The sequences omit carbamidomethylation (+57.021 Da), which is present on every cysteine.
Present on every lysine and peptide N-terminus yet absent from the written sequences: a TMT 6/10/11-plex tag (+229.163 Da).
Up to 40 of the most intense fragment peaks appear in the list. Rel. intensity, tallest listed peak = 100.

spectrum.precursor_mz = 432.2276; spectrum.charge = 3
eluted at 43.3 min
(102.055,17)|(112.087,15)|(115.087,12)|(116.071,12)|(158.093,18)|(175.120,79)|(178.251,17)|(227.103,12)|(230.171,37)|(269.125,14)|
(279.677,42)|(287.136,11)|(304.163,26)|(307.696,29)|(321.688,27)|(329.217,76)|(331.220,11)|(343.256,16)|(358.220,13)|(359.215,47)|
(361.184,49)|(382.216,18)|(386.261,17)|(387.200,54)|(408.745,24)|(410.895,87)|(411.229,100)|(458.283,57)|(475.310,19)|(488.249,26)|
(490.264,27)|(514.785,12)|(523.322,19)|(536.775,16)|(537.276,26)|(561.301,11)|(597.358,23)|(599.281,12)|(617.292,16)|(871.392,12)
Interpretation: IDRETM(ox)ER
Probability correct: 0.99
Mods: oxidation on M6
Precursor mass error: +4.6 ppm
Matched intensity: 53%
Protein's organism: Desulfitobacterium hafniense
Order not fixed by the main ion series: E4-M6
Peak assignments:
102.055  Imm-E
112.087  Imm-R-NH3
158.093  y1-NH3
175.120  y1
230.171  whole tag
287.136  y2-NH3
304.163  y2
307.696  b3^2+
343.256  b1
387.200  y3-CH4SO
410.895  p-CH4SO^3+
411.229  p-CH4SO^3+ isotope
458.283  b2
488.249  y4-CH4SO
597.358  b3-NH3
617.292  y5-CH4SO

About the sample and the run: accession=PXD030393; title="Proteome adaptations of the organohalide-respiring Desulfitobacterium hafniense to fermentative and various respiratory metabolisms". Species: Desulfitobacterium hafniense DCB-2. The sample: strain: DCB-2; material: cells; extract: OFF-Gel peptide fraction; fraction: 02. For digestion, trypsin was used. How were the spectra acquired? On Orbitrap Fusion Lumos, using HCD.